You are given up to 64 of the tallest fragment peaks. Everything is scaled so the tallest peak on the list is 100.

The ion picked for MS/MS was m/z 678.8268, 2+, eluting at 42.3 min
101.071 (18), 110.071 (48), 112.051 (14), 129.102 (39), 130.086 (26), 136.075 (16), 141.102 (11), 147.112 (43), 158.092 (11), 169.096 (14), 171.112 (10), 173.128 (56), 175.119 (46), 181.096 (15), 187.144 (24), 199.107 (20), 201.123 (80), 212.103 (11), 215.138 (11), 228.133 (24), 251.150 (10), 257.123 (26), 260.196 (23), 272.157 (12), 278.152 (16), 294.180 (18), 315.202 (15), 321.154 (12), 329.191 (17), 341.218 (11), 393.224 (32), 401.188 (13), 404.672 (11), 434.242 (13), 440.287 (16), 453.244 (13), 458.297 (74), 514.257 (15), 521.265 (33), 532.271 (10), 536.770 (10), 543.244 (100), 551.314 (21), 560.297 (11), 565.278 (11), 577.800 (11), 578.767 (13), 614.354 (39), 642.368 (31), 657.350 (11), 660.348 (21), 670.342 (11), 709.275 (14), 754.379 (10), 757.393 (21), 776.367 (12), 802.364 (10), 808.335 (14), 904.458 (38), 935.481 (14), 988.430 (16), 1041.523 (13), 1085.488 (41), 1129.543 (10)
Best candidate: SLAPGEC[Carbamidomethyl]HQVMK 0.99
Error: +4.8 ppm | Explained intensity: 36% | Bond coverage: 6 of 11 | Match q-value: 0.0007 | Taxon: Mus musculus | Neutral mass: 1355.639 Da | Order not fixed by the main ion series: S1-L2, G5-E6, C7-V10
Marked peaks:
imm. Q: 101.071
imm. H: 110.071
y1-H2O: 129.102
y1-NH3: 130.086
y1: 147.112
a2: 173.128
b2: 201.123
b3: 272.157
y2: 278.152
y9^2: 543.244
y10^2: 578.767
y6: 802.364
y8: 988.430
y9: 1085.488

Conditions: The sample was sourced from Mus musculus. Experimental condition: genotype: wild type. Digestion enzyme: trypsin. For these measurements the instrument was Q Exactive Plus and fragmentation was done by HCD.